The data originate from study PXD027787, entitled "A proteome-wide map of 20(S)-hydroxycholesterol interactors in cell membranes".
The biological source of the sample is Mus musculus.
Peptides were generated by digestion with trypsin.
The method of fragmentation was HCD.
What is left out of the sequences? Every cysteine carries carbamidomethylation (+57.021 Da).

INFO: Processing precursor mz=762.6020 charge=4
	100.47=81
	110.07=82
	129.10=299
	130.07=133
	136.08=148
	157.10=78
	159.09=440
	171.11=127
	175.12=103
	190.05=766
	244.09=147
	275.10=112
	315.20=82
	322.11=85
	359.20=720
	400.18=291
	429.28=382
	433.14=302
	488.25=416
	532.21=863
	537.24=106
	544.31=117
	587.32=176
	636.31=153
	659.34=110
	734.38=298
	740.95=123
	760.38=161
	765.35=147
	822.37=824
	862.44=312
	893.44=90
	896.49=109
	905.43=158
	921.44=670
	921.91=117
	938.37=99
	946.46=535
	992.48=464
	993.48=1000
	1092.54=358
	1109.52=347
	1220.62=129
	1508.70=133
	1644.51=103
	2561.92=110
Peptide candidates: {"DGIHNVEGVAVDWM(ox)GDNLYWTDDGPKK": "99%"}
Modified residues: oxidation on M14 | Elemental formula: C134H195N35O45S | Theoretical neutral mass: 3046.3767 Da | Explained intensity: 41% | Bond coverage: 13 of 26 | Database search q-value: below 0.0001 | Source protein: Prolow-density lipoprotein receptor-related protein 1 (Lrp1, Q91ZX7) | Protein's organism: Mus musculus | Order not shown by the fragments: D1-N5, V11-M14, G15-L18, G24-K27
Identified fragments:
| m/z | ion |
|---|---|
| 110.07 | imm(H) |
| 129.10 | y1-18 |
| 136.08 | imm(Y) |
| 159.09 | imm(W) |
| 429.28 | y4 |
| 537.24 | b5 |
| 544.31 | y5 |
| 636.31 | b6 |
| 659.34 | y6 |
| 760.38 | y7 |
| 765.35 | b7 |
| 822.37 | b8 |
| 893.44 | a9 |
| 921.44 | b9 |
| 946.46 | y8 |
| 992.48 | b10 |
| 1109.52 | y9 |
| 1508.70 | y13 |